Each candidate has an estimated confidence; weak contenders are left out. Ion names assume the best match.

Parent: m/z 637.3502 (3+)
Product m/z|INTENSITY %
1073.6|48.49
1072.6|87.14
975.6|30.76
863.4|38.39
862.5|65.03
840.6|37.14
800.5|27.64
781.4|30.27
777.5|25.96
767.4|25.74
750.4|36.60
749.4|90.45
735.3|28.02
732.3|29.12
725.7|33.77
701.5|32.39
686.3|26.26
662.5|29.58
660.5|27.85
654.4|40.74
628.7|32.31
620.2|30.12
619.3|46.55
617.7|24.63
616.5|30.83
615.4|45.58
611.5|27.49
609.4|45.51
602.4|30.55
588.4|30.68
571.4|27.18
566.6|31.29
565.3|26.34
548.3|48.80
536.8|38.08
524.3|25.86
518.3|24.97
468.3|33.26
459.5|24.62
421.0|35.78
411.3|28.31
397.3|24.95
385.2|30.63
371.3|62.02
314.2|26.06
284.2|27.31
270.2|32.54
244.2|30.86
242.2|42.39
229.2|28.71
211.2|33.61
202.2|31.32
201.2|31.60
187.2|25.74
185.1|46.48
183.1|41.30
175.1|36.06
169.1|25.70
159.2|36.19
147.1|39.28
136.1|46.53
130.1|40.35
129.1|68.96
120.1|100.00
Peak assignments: y1 175.1, y4 548.3, y5 662.5, y6 749.4, y7 862.5, y8 975.6, y9 1072.6, y9^2 536.8, b2 270.2, b3 371.3, b6 654.4, b7 767.4, y6-17 732.3, b5-18 565.3, b9-18^2 459.5, a1 129.1, a2 242.2, b4 or b9^2 468.3, imm F 120.1, y6 13C 750.4, y7 13C 863.4, y9 13C 1073.6
Ranking:
1) [Carbamidomethyl]-VLTPDALAPLLSNPEFR, probability 60%
Observed mass: 1909.029 Da

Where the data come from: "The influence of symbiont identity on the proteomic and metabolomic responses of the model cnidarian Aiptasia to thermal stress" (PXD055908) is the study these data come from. Sample origin: Exaiptasia diaphana. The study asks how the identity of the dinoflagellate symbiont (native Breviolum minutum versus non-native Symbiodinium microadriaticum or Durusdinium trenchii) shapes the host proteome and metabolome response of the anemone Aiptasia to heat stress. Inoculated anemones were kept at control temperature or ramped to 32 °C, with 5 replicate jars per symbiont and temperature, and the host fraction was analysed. Conditions of this sample: material: host tissue fraction (symbionts removed). Proteins were digested with trypsin. Measured on Orbitrap Fusion Lumos (HCD). Fragment tolerance: 0.5 m/z.